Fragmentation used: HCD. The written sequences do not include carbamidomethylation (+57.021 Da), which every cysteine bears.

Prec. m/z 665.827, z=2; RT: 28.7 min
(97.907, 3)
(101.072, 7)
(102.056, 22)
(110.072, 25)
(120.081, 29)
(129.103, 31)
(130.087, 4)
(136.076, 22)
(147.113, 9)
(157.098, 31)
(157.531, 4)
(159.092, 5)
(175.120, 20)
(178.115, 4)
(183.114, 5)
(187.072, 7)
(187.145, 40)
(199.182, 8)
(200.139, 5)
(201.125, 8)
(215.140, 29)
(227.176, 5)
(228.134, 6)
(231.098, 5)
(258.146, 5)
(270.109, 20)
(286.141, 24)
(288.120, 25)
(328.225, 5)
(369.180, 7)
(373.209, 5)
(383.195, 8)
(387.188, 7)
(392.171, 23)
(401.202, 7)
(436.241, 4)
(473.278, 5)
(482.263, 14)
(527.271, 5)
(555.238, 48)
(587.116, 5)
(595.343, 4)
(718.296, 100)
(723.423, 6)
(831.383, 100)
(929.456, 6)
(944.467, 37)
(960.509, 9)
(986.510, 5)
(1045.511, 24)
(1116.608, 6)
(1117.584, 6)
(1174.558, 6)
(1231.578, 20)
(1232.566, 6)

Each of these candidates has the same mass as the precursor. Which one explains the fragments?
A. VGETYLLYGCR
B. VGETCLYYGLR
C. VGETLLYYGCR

Best fit: C

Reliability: confident, 99%
Peak assignments: {"imm(E)": 102.056, "a2": 129.103, "imm(Y)": 136.076, "b2": 157.098, "y1": 175.120, "int(GE)": 187.072, "int(TL-CO)": 187.145, "int(LL-CO)": 199.182, "int(TL)": 215.140, "int(LL)": 227.176, "int(ET)": 231.098, "a3": 258.146, "int(GET-H2O)": 270.109, "b3": 286.141, "int(GET)": 288.120, "int(TLL)": 328.225, "b4-H2O": 369.180, "b4": 387.188, "y3": 392.171, "int(GETL)": 401.202, "b5-H2O": 482.263, "y4": 555.238, "b6-H2O": 595.343, "y5": 718.296, "y6": 831.383, "y7": 944.467, "y8": 1045.511, "y9": 1174.558, "y10": 1231.578}